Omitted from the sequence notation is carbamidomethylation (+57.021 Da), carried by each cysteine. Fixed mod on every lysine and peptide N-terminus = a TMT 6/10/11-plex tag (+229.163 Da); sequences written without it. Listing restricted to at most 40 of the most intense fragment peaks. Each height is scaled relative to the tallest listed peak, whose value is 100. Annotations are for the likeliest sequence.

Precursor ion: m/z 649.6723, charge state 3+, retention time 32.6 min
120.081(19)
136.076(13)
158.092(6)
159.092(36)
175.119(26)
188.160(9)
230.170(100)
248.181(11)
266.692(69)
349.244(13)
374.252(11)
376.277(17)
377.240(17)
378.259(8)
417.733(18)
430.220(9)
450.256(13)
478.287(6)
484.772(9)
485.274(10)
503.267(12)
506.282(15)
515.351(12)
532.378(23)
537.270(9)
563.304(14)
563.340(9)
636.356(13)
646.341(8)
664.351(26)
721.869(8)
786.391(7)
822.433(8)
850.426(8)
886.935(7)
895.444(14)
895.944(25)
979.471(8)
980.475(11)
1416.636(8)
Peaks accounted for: 175.119 is y1 +R, 532.378 is y2 +K, 266.692 is y2^2, 484.772 is y6^2, 377.240 is b1 +F, 506.282 is b2 +E, 563.304 is b3 +G, 664.351 is b4 +T, 850.426 is b5 +W, 979.471 is b6 +E, 158.092 is y1-NH3, 515.351 is y2-NH3, 646.341 is b4-H2O, 349.244 is a1, 478.287 is a2, 636.356 is a4, 822.433 is a5, 120.081 is Imm-F, 136.076 is Imm-Y, 159.092 is Imm-W, 230.170 is intact tag, 485.274 is y6^2 M+1
Candidates:
* FEGTWETGYDKR, 0.99
Calculated monoisotopic mass: 1945.9940 Da
Bonds covered: 8 of 11
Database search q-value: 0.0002
Source protein: Adhesion G protein-coupled receptor L1 (Adgrl1, O88917)
Position in protein: 302-313

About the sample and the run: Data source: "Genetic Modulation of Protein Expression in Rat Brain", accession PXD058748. Species sampled: Rattus norvegicus. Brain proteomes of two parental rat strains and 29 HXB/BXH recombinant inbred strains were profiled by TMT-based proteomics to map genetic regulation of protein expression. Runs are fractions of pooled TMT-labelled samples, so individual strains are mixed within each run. Sample details: material: whole brain. Protein cleavage by trypsin. Acquired on Orbitrap Fusion with HCD.